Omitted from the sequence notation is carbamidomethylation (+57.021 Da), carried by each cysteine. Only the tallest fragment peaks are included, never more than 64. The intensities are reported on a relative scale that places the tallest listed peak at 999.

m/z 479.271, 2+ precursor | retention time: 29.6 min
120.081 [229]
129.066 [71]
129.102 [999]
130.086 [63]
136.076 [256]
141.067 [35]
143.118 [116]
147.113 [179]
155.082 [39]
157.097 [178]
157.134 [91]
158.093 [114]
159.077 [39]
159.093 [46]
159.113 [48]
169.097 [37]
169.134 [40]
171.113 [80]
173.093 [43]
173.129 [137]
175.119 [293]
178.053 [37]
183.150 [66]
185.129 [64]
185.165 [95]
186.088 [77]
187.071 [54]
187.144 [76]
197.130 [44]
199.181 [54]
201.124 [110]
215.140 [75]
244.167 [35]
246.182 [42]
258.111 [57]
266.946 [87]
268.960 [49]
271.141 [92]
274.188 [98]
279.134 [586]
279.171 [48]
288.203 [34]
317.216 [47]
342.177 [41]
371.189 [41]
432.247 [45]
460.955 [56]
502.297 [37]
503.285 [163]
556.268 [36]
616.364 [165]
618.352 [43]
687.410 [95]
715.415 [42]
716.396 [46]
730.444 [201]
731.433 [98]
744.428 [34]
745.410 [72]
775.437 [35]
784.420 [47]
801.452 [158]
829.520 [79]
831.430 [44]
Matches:
1. GVNALADAVK | 99%
Modifications: none
Cleavages seen: 8 of 9
Cleavage: one end was not made by the enzyme
What each peak is: {"a2": 129.102, "y1-NH3": 130.086, "y1": 147.113, "b2": 157.097, "y2": 246.182, "int. ADA": 258.111, "b3": 271.141, "y3": 317.216, "b4": 342.177, "y4": 432.247, "y5": 503.285, "y6": 616.364, "y7": 687.410, "y8-NH3": 784.420, "y8": 801.452}

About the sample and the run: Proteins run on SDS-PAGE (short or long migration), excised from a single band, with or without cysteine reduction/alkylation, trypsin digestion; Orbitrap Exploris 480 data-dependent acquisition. Recorded for this sample: material: tomb wall material. Enzymatic digestion was performed using trypsin. These spectra were measured on Orbitrap Exploris 480.